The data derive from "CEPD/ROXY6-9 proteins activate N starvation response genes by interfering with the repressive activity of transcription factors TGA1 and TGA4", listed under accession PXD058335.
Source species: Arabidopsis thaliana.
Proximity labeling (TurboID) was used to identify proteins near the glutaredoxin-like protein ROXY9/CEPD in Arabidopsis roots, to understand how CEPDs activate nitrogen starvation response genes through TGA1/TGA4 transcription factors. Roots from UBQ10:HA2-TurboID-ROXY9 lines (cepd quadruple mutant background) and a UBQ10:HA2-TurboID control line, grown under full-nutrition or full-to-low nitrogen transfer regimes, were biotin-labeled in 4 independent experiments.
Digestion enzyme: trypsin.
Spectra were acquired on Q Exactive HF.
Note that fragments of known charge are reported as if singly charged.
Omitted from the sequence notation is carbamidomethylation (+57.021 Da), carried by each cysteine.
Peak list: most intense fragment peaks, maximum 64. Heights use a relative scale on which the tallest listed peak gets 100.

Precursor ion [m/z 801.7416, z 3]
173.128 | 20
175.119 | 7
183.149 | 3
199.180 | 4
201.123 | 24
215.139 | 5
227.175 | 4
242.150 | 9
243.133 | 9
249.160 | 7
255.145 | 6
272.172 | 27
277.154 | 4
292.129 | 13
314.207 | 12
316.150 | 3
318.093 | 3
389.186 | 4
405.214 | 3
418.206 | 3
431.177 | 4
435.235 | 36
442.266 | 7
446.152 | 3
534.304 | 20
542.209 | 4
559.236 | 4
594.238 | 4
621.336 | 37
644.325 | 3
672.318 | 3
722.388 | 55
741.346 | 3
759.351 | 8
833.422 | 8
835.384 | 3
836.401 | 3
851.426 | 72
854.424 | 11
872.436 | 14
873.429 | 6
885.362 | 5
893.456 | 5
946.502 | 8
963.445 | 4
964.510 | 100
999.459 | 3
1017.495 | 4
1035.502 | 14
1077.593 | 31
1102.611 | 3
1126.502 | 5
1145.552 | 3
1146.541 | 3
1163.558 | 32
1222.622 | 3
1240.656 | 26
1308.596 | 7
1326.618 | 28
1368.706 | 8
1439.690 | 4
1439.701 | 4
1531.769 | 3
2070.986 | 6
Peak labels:
175.119 y1 +R
272.172 y2 +P
435.235 y3 +Y
534.304 y4 +V
621.336 y5 +S
722.388 y6 +T
851.426 y7 +E
964.510 y8 +L
1077.593 y9 +I
1240.656 y10 +Y
1368.706 y11 +Q
1531.769 y12 +Y
201.123 b2 +SL
314.207 b3 +L
442.266 b4 +Q
644.325 b6 +SD
759.351 b7 +D
872.436 b8 +L
1035.502 b9 +Y
1163.558 b10 +Q
1326.618 b11 +Y
1439.701 b12 +I
255.145 y2-17
418.206 y3-17
833.422 y7-18
946.502 y8-18
741.346 b7-18
854.424 b8-18
1017.495 b9-18
1145.552 b10-18
1146.541 b10-17
173.128 a2
199.180 int. LL-28
215.139 int. LE-28
227.175 int. LL
242.150 int. LQ
243.133 int. LE
249.160 int. LY-28
277.154 int. LY
292.129 int. YQ
318.093 int. SDD
405.214 int. LYQ
431.177 int. SDDL
446.152 int. QSDD
Call: SLLQSDDLYQYILETSVYPR
Confidence in the match: near certain
Modified residues: none
Chemical formula: C109H167N25O36
Calculated mass: 2402.2006 Da
Explained intensity: 90%
Bond coverage: 17 of 19
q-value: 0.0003
Protein match: Caffeoyl-CoA O-methyltransferase 1 (CCOAOMT1, O49499)
Location: 34-53
Protein's organism: Arabidopsis thaliana
Order not fixed by the main ion series: S1-L2, S5-D6